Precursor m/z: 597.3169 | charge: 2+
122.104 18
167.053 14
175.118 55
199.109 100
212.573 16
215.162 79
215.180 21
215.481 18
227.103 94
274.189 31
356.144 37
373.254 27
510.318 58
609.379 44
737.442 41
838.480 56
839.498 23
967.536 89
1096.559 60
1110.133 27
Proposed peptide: PEETQVHVVR
Conf.: high, 99%
Alternative assignments: none
Mods: none; Molecular formula: C51H84N16O17; Theoretical neutral mass: 1192.6200 Da; Mass error: -0.7 ppm; Share of listed intensity explained: 76%; Backbone bonds with an ion: 9 of 9; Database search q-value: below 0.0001; Neutral mass: 1192.619 Da
Assignments:
- a2, 199.109
- b2, 227.103
- y8, 967.536
- y9, 1096.559
- y4, 510.318
- y7, 838.480
- y1, 175.118
- y5, 609.379
- y6, 737.442
- b3, 356.144
- y2, 274.189
- y3, 373.254

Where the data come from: The sample comes from Mycobacterium tuberculosis. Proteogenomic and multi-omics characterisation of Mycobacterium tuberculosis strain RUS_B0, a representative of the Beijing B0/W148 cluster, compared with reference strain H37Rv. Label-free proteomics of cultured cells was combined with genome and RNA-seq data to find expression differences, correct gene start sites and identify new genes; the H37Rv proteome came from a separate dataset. Sample details: material: cells; medium: Middlebrook 7H9 with OADC; extract: whole-cell lysate, in-gel trypsin digest. Digestion: trypsin. Instrument of acquisition: Q Exactive.